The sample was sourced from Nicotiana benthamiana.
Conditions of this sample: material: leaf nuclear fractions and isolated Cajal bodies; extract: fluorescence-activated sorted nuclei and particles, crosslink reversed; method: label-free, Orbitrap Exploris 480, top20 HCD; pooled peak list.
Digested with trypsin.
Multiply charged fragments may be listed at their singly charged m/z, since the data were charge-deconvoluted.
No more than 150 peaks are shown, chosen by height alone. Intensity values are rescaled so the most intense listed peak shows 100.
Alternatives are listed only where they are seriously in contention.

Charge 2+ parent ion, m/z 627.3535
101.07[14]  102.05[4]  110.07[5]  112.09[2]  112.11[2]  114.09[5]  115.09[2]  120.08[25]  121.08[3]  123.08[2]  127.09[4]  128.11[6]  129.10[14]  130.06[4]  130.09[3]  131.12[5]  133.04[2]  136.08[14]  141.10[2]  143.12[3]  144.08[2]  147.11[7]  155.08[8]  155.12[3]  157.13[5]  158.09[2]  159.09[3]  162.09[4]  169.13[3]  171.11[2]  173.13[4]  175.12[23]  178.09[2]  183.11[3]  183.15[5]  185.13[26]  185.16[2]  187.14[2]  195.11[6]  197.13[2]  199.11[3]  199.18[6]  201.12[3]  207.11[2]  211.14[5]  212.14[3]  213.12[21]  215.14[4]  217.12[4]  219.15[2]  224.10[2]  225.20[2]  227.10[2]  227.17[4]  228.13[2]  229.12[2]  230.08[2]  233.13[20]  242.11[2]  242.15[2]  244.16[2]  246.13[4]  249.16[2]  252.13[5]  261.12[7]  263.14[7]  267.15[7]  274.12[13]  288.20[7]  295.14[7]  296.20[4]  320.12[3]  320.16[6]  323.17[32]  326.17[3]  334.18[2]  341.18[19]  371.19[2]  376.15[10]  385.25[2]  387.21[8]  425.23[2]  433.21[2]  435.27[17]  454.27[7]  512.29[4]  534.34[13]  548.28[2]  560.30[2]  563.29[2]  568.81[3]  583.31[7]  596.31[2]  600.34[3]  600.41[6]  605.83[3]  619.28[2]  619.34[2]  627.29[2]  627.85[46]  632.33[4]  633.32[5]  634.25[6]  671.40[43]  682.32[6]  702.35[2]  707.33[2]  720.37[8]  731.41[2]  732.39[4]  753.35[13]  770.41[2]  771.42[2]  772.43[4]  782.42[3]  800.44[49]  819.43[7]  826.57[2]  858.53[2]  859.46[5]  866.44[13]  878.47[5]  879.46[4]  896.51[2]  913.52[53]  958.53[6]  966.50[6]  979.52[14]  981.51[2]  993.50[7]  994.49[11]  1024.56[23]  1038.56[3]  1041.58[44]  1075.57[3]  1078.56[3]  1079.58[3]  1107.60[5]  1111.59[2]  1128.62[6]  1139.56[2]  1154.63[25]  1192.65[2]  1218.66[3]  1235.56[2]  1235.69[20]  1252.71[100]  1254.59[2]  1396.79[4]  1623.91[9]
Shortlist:
1. (+26.02)-VSQLEHVFIR: moderate
Annotated peaks: 175.12 is y1+ | 288.20 is y2+ | 435.27 is y3+ | 534.34 is y4+ | 671.40 is y5+ | 800.44 is y6+ | 913.52 is y7+ | 1041.58 is y8+ | 1128.62 is y9+ | 213.12 is b2+ | 341.18 is b3+ | 454.27 is b4+ | 583.31 is b5+ | 720.37 is b6+ | 819.43 is b7+ | 966.50 is b8+ | 1079.58 is b9+ | 158.09 is y1-NH3+ | 1024.56 is y8-NH3+ | 512.29 is y8-H2O++ | 1111.59 is y9-NH3+ | 195.11 is b2-H2O+ | 323.17 is b3-H2O+ | 702.35 is b6-H2O+ | 185.13 is a2+ | 242.15 is int QL | 371.19 is int QLE | 101.07 is Imm-Q | 102.05 is Imm-E | 110.07 is Imm-H | 112.09 is Imm-R-NH3 | 120.08 is Imm-F | 121.08 is Imm-F isotope